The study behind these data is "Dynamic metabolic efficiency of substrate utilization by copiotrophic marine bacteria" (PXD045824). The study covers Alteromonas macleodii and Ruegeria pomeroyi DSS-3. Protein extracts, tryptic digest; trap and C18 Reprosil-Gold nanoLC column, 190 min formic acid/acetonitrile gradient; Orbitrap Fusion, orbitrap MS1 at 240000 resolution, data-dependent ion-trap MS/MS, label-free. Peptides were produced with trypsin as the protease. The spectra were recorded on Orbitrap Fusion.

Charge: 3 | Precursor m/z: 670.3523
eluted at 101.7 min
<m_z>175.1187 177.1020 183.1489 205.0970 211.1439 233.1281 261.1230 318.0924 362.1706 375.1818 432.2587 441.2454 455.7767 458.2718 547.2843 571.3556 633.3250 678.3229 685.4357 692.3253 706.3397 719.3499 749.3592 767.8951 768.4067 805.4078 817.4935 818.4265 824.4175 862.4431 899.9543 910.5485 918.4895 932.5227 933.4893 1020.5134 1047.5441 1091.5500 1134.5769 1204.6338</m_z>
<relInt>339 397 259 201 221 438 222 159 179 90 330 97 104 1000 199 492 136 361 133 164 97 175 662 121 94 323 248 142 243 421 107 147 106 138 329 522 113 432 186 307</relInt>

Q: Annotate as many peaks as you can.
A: y1 at 175.1187; a2 at 183.1489; b2 at 211.1439; int PY-CO at 233.1281; int PY at 261.1230; int PYT at 362.1706; y6++ at 375.1818; y3 at 432.2587; y4 at 547.2843; y5 at 678.3229; b7 at 706.3397; y6 at 749.3592; y15++ at 767.8951; b8 at 805.4078; y16++ at 818.4265; y7 at 862.4431; y17++ at 899.9543; b9 at 918.4895; y8 at 933.4893; y9 at 1020.5134; y10 at 1091.5500; y11 at 1204.6338

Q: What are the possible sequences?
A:
1. IPYTSSGVLASALAMDKER (0.99)
Looks chimeric with: GFSDDFVIPVSR, charge 2, m/z 669.84; its peaks: b2 at 205.0970; y4 at 458.2718; y5 at 571.3556; y7 at 817.4935; y8 at 932.5227; y9 at 1047.5441; y10 at 1134.5769